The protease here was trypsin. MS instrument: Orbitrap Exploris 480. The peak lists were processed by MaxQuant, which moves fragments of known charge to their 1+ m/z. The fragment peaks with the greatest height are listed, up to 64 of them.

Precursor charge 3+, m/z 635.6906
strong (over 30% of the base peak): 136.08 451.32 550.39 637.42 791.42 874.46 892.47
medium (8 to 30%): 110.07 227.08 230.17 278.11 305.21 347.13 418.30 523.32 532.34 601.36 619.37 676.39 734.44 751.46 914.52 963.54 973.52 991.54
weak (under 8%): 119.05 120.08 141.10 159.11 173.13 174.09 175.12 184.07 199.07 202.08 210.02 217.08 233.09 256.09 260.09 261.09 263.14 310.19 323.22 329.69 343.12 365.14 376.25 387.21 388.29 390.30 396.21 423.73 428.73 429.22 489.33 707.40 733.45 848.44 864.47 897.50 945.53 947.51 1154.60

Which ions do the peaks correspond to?
451.32 is y1; 550.39 is y2; 637.42 is y3; 751.46 is y4; 914.52 is y5; 418.30 is b1; 532.34 is b2; 619.37 is b3; 676.39 is b4; 791.42 is b5; 892.47 is b6; 991.54 is b7; 1154.60 is b8; 733.45 is y4-H2O; 734.44 is y4-NH3; 897.50 is y5-NH3; 601.36 is b3-H2O; 874.46 is b6-H2O; 973.52 is b7-H2O; 390.30 is a1; 864.47 is a6; 963.54 is a7; 174.09 is int NS-CO; 184.07 is int NS-H2O; 199.07 is int DT-H2O; 202.08 is int NS; 217.08 is int DT; 260.09 is int SGD; 263.14 is int VY; 278.11 is int YN; 347.13 is int YNS-H2O; 365.14 is int YNS; 136.08 is imm Y; 305.21 is tag ion

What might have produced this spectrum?
  (+304.21)-INSGDTVYNSVK(+304.21), probability 99%

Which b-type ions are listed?
b1, b2, b3, b4, b5, b6, b7 and b8.

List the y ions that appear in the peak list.
y1, y2, y3, y4 and y5.